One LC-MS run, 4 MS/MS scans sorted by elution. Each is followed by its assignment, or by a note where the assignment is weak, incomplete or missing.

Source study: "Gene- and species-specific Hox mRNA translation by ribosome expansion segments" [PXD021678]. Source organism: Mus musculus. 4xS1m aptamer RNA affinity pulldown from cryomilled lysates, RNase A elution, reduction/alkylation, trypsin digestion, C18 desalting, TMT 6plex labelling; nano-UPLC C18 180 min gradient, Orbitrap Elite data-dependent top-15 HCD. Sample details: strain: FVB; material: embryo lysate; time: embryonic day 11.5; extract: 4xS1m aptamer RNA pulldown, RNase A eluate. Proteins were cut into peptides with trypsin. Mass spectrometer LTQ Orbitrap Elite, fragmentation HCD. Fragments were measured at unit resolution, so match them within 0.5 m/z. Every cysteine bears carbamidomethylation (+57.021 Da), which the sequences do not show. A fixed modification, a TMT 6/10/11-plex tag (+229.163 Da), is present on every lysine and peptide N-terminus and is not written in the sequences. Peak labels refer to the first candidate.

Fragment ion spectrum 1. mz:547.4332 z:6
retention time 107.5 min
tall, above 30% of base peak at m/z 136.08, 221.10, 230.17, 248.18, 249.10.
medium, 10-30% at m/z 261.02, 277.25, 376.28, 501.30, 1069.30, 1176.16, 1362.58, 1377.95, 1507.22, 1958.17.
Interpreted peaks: no ion series assigned
Ranked matches: none found

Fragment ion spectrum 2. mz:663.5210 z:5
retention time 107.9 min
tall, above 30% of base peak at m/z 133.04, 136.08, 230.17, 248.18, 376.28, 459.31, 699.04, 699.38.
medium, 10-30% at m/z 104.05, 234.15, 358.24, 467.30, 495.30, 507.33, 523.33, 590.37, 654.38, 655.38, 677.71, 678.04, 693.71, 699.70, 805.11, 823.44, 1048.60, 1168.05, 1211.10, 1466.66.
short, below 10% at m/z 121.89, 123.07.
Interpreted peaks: no ion series assigned
Ranked matches: unidentified

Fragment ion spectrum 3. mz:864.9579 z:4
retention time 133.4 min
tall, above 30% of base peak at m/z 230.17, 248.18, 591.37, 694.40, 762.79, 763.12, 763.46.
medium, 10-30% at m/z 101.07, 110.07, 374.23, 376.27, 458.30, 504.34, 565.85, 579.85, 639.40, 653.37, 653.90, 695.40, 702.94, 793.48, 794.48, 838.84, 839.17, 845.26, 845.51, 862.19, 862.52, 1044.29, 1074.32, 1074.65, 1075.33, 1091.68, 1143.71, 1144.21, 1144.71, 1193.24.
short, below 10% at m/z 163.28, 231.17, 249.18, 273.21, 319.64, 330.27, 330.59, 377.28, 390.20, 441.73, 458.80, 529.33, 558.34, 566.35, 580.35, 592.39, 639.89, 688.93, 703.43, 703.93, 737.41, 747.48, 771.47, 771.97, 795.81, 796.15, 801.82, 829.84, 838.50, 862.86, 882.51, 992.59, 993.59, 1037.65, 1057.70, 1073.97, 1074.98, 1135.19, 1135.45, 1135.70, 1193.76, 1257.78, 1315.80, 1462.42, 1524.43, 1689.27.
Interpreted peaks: no ion series assigned
Ranked matches: not identified

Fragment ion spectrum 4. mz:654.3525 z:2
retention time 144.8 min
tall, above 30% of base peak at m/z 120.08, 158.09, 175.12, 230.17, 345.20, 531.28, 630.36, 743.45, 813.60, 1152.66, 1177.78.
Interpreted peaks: 175.12 y(1) +R, 345.20 b(1) +D, 531.28 b(2) +W, 630.36 b(3) +V, 743.45 b(4) +L, 158.09 y(1)-NH3, 120.08 Imm-F
Ranked matches: {"DWVLNEFR": "very likely, 95%"}